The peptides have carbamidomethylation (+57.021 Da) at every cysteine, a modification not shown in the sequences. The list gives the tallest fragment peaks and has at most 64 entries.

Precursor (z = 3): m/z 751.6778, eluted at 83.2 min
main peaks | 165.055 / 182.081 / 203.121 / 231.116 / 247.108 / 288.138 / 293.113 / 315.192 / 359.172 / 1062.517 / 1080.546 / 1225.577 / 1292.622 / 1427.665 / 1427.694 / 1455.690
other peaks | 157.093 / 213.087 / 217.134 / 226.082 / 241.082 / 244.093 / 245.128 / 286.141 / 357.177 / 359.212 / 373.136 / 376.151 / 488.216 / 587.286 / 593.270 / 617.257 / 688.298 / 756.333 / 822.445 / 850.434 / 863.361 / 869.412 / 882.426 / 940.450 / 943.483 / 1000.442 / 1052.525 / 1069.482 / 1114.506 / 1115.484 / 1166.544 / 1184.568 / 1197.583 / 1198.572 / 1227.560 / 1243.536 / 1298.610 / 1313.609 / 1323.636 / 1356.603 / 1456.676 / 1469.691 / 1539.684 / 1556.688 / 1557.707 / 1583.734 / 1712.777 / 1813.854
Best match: MVGVEAIKDHPDYPFNEEY
Reliability: 0.99
Mods: none
Elemental formula: C102H145N23O33S
Error: +0.9 ppm
Intensity explained: 47%
Bond coverage: 9 of 18
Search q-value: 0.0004
From protein: NADP-dependent oxidoreductase domain-containing protein (g.15371, A0A1B6GJ45)
Location: 364-382
Order not fixed by the main ion series: M1-V2, V4-A6, I7-D9, P11-D12, P14-N16
Fragment ions:
| m/z | ion |
|---|---|
| 182.081 | y1+ |
| 231.116 | b2+ |
| 288.138 | b3+ |
| 587.286 | b6+ |
| 943.483 | b9+ |
| 1080.546 | b10+ |
| 1292.622 | b12+ |
| 1455.690 | b13+ |
| 1813.854 | b16+ |
| 293.113 | y2-H2O+ |
| 203.121 | a2+ |
| 1427.694 | a13+ |
| 286.141 | internal GVE |
| 357.177 | internal GVEA |
| 359.172 | internal PFN |
| 373.136 | internal NEE |
| 376.151 | internal PDY |
| 488.216 | internal PFNE |
| 617.257 | internal PFNEE |

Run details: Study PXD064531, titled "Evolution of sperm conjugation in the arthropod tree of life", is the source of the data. Experimental condition: organism: Cuerna striata; material: spermatostyles (pooled from several males); extract: SDS-PAGE gel slice, in-gel tryptic digest; fraction: gel slice 4. Protease for the digest: trypsin. Acquisition was done on Orbitrap Fusion Lumos.